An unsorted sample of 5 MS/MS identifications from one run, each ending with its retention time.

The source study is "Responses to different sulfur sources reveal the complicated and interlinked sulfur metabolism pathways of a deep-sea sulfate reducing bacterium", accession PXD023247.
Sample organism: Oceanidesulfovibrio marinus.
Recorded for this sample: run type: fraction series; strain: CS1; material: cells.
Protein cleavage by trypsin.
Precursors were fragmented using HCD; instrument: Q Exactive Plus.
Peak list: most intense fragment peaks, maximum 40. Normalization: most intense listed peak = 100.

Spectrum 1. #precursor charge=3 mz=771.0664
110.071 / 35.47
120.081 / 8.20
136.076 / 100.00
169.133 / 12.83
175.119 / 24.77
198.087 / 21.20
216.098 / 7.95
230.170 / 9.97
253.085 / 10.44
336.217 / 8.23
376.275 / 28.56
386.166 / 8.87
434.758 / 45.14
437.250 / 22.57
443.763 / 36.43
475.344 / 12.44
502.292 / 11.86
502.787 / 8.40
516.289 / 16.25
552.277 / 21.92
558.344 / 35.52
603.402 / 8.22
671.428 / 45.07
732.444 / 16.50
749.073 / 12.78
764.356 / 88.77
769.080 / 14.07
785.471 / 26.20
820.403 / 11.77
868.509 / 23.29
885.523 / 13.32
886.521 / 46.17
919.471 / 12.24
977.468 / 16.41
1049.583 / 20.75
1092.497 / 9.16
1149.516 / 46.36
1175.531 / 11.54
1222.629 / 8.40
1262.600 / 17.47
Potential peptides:
1. [TMT6plex]-GLSAINTYIGDNVPDDYVR [very strong, 99%]
Fragment ions: 136.076 immonium Y, 764.356 y6, 1149.516 y10, 886.521 b7, 671.428 b5, 558.344 b4, 785.471 b6, 175.119 y1, 868.509 b7-H2O, 437.250 y3, 552.277 y4, 198.087 int(NT-H2O), 1049.583 b8, 1262.600 y11, 977.468 y8, 230.170 tag ion, 1092.497 y9, 386.166 int(GDNV), 216.098 int(NT)
RT (min): 46.6

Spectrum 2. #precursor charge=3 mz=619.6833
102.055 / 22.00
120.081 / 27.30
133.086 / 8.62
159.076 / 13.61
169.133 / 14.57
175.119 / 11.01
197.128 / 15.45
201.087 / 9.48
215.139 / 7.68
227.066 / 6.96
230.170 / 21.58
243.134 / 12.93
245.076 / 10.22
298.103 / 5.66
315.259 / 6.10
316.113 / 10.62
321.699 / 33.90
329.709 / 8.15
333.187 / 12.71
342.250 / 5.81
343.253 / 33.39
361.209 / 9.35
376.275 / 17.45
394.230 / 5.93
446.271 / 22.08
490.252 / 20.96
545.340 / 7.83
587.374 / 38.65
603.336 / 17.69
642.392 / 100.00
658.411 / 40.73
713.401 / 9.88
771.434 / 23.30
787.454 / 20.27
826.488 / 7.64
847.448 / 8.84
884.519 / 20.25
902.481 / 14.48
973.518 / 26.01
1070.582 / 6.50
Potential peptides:
1. [TMT6plex]-LPFAEN[Deamidated]ALEPVISAR [very strong, 99%]
Fragment ions: 642.392 y6, 658.411 b4, 587.374 b3, 321.699 y6(2+), 343.253 b1, 120.081 immonium F, 973.518 b7, 771.434 y7, 446.271 y4, 102.055 immonium E, 230.170 tag ion, 787.454 b5, 884.519 y8, 197.128 int(PV), 169.133 int(PV-CO), 902.481 b6, 159.076 int(SA), 243.134 int(LE), 333.187 y3, 175.119 y1, 316.113 int(AEN[Deamidated]), 245.076 int(EN[Deamidated]), 201.087 int(AE), 545.340 y5, 215.139 int(LE-CO), 227.066 int(EN[Deamidated]-H2O), 1070.582 y10, 315.259 a1, 298.103 int(AEN[Deamidated]-H2O)
RT (min): 52.6

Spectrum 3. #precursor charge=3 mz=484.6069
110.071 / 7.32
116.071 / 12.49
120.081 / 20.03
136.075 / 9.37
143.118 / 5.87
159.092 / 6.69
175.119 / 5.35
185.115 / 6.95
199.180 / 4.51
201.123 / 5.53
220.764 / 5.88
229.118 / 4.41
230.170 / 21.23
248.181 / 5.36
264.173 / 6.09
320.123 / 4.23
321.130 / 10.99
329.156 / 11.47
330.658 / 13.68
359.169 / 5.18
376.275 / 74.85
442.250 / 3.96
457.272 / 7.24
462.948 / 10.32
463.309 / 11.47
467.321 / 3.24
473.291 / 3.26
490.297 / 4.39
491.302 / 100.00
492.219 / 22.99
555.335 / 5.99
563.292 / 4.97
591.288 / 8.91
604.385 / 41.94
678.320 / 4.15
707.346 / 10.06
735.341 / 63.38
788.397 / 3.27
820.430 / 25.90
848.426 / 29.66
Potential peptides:
1. RGDYVSGLLDK[TMT6plex] [very strong, 99%]
Fragment ions: 491.302 y2, 376.275 y1, 735.341 b7, 604.385 y3, 848.426 b8, 820.430 a8, 492.219 b4, 230.170 tag ion, 330.658 b6-H2O(2+), 329.156 b3, 707.346 a7, 136.075 immonium Y, 591.288 b5, 201.123 int(LD-CO), 359.169 b7-H2O(2+), 563.292 a5, 229.118 int(LD), 678.320 b6, 473.291 y2-H2O
RT (min): 33.0

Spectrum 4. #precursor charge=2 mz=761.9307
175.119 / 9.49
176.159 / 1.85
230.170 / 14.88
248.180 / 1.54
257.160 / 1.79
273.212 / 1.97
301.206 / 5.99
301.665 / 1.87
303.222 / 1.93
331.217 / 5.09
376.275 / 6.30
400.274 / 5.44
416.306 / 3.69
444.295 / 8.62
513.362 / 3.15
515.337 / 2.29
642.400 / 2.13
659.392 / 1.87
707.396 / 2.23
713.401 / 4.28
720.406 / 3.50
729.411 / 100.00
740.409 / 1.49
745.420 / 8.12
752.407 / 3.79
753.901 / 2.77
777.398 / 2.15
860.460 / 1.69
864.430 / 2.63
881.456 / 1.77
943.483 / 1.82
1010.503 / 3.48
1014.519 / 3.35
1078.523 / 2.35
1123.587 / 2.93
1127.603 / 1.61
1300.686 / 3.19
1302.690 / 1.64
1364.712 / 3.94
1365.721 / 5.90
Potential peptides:
1. [TMT6plex]-AVIEW[Dioxidation]TGEK[TMT6plex] [strong, 90%]
Fragment ions: 230.170 tag ion, 376.275 y1, 301.206 b1, 400.274 b2, 1010.503 y6, 513.362 b3, 1123.587 y7, 864.430 y5-NH3, 642.400 b4, 273.212 a1, 881.456 y5, 860.460 b5
RT (min): 35.6

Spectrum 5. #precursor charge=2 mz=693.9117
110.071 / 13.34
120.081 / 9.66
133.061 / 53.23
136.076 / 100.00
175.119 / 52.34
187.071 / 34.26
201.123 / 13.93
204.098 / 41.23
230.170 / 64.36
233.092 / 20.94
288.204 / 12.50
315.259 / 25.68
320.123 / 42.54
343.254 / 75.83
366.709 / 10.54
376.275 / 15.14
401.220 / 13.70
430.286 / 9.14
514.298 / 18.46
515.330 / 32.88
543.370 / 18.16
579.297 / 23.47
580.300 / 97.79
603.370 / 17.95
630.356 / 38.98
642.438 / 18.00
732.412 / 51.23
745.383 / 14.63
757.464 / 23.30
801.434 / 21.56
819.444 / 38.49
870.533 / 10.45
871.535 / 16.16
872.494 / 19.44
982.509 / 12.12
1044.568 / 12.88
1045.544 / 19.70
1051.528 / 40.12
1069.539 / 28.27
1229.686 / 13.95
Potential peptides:
1. [TMT6plex]-LSLVN[Deamidated]DQLVR [very strong, 99%]
Fragment ions: 343.254 b1, 230.170 tag ion, 175.119 y1, 630.356 y5, 515.330 y4, 315.259 a1, 757.464 b5, 872.494 b6, 543.370 b3, 642.438 b4, 745.383 y6, 1044.568 y9, 430.286 b2
RT (min): 41.7